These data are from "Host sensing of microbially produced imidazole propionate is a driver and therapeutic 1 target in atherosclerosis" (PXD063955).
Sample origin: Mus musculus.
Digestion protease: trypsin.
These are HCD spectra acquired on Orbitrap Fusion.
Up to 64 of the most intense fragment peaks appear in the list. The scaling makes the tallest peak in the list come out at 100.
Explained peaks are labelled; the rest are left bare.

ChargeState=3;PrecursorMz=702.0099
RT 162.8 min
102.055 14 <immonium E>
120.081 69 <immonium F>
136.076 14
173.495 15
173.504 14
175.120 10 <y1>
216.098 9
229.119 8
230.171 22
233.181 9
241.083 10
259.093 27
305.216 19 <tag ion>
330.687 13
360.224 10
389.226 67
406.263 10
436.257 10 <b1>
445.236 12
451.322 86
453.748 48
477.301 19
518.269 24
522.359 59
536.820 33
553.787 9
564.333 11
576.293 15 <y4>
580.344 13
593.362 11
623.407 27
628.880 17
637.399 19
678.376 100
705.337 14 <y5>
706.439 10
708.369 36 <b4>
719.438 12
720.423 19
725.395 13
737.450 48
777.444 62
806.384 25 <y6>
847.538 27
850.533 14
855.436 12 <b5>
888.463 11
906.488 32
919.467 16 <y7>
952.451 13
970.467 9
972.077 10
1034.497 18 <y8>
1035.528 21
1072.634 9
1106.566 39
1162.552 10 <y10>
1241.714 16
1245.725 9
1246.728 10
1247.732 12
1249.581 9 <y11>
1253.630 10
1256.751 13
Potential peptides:
1. [+304.2071]-MTNGFSGADLTEIC[+57.0215]QR	99%
Modified residues: a TMTpro tag on the N-terminus and carbamidomethylation on C14
Elemental formula: C81[13C]7H143N23[15N]2O30S2
Monoisotopic mass: 2103.0050 Da
Mass error: +1.4 ppm
Backbone bonds with an ion: 10 of 15
Neutral mass: 2103.008 Da
Likely interfering peptide: [+304.2071]-TASNVEEAFINTAK[+304.2071], charge 3, m/z 701.72; its peaks: y1 451.322, b2 477.301, y2 522.359, b3 564.333, y3 623.407, b4 678.376, y4 737.450, b5 777.444, y5 850.533, b6 906.488, b7 1035.528, b8 1106.566, b9 1253.630